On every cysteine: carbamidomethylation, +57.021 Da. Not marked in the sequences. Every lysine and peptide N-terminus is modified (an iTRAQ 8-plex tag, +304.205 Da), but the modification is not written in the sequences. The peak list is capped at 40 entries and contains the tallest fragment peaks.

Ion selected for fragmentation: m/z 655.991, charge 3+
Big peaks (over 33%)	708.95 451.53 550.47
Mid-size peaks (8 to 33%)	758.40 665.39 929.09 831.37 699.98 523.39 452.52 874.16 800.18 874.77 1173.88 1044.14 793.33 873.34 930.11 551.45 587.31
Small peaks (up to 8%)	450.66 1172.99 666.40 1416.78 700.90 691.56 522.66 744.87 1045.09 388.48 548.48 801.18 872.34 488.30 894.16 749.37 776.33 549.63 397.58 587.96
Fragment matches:
451.53,y1
550.47,y2
793.33,y4
397.58,y4 2+
523.39,b1
800.18,b3
522.66,b5 2+
587.31,b6 2+
1416.78,b8
708.95,b8 2+
758.40,b9 2+
776.33,y4-NH3
699.98,b8-H2O 2+
749.37,b9-H2O 2+
665.39,y3 or y8 2+
452.52,y1 iso1
551.45,y2 iso1
801.18,b3 iso1
Best candidate: W(+31.99)NYEDEQDVK 0.90
Modified residues: dioxidation on W1
Molecular formula: C72[13C]14H128N20[15N]2O30
Calculated monoisotopic mass: 1964.9577 Da
Bonds covered: 6 of 9
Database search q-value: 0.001
Stretches of unproven order: N2-Y3, E4-D5, Q7-D8

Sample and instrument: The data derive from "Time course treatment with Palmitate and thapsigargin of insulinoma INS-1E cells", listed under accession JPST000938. The sample was sourced from Rattus rattus. Sample conditions: material: INS-1E insulinoma cells; strain: INS-1E. The protease here was trypsin. Peptides were fragmented with CID and the spectra were recorded on LTQ Orbitrap Velos. MS2 resolution: low (0.5 m/z tolerance).